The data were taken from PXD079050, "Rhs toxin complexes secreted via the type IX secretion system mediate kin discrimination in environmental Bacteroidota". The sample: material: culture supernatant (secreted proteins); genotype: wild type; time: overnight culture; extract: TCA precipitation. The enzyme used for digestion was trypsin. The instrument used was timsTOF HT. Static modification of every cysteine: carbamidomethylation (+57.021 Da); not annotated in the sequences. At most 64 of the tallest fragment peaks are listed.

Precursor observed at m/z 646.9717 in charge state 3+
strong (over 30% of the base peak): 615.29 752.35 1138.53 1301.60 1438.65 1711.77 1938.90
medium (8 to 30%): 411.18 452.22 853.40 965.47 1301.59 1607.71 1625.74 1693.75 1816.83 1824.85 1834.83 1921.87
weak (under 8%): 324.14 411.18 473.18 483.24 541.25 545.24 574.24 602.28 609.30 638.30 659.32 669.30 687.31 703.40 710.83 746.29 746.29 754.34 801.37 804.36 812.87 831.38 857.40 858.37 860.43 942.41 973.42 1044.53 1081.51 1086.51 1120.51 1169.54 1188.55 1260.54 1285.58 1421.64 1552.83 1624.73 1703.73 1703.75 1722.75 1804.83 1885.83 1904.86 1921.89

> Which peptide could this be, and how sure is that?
{"NISWHYGDLTHYYNR": "confident"}

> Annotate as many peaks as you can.
452.22,y(3)
615.29,y(4)
752.35,y(5)
853.40,y(6)
1081.51,y(8)
1138.53,y(9)
1301.59,y(10)
1438.65,y(11)
1624.73,y(12)
812.87,y(12)^2
1711.77,y(13)
1824.85,y(14)
638.30,b(5)
801.37,b(6)
973.42,b(8)
1086.51,b(9)
1120.51,y(9)-H2O
1421.64,y(11)-NH3
710.83,y(11)-H2O^2
1607.71,y(12)-NH3
804.36,y(12)-NH3^2
1693.75,y(13)-H2O
483.24,b(4)-H2O
1169.54,b(10)-H2O
1938.90,p
411.18,int. SWH
473.18,int. HYGD
574.24,int. SWHY